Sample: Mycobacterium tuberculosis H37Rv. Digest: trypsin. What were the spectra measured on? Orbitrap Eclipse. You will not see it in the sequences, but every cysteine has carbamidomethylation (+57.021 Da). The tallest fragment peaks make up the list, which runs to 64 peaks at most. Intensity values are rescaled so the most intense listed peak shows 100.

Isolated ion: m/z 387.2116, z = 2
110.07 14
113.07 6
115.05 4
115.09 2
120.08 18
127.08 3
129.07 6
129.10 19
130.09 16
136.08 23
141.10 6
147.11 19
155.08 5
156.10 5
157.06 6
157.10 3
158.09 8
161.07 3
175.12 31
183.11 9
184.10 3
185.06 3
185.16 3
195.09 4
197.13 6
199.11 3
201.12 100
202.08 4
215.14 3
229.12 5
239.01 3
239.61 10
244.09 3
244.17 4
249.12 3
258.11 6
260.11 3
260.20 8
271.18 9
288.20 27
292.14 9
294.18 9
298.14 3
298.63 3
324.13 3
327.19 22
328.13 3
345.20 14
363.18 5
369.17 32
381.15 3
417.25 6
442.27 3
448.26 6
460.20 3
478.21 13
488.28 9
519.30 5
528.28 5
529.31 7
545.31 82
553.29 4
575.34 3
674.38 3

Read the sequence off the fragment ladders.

Precursor m/z = 387.2116, charge = 2+, neutral mass = 772.409 Da.

From a start of water plus a proton (19.018), the y ions read from the C-terminal end:
y1 175.12: +156.10 = R
y2 288.20: +113.08 = L/I
y3 417.25: +129.05 = E
y4 488.28: +71.03 = A
y5 545.31: +57.03 = G
The last y ion falls 228.11 short of MH+, which corresponds to a gap consistent with D + L/I, or E + V, or M + P

These steps get as far as {228.11}GAELR, leaving the gaps open. L = Leu or Ile.

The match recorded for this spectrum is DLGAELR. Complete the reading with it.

228.11 = DL (calculated 228.111)
Its calculated mass is 772.408 Da, and the precursor gives 772.409.

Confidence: 0.99
Assigned peaks:
129.07 internal GA
158.09 y1-NH3
175.12 y1
201.12 a2
229.12 b2
258.11 internal GAE
271.18 y2-NH3
288.20 y2
417.25 y3
488.28 y4
528.28 y5-NH3
545.31 y5